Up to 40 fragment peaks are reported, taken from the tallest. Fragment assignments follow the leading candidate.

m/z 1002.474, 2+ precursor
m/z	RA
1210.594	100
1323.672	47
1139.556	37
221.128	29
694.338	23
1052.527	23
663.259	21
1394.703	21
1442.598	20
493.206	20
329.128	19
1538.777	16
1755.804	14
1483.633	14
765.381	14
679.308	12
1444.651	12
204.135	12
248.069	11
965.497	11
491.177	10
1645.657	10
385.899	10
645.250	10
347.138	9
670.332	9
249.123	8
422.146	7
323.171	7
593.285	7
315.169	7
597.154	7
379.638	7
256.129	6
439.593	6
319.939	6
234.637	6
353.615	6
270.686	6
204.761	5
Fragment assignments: 221.128 is a2, 249.123 is b2, 422.146 is internal FGC(cam)G, 593.285 is y4, 663.259 is b7-H2O, 694.338 is y5, 765.381 is y6, 965.497 is y8, 1052.527 is y9, 1139.556 is y10, 1210.594 is y11, 1323.672 is y12, 1394.703 is y13, 1538.777 is y15, 1755.804 is y17
Putative IDs:
#1 TFGC(cam)GSAIASSSLATEW(diox)VK | high, 85%
#2 none of these | very low, 15%
Modified residues: carbamidomethylation on C4 and dioxidation on W17
Chemical formula: C86H134N22O31S
Intensity explained: 60%
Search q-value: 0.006
From protein: Iron-sulfur cluster assembly enzyme ISCU (ISCU, Q9H1K1)
Protein's organism: Homo sapiens
Observed mass: 2002.933 Da

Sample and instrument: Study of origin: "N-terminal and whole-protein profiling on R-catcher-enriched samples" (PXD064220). The specimen is from Homo sapiens. Experimental condition: material: cell line lysate, R-catcher-enriched proteins; treatment: R-catcher pull-down (N-terminal arginylation binder); extract: whole-protein tryptic digest, high-pH RPLC fractionated; fraction: high-pH fraction 12. Protease used: trypsin. Spectra were acquired by HCD fragmentation; the instrument was Q Exactive.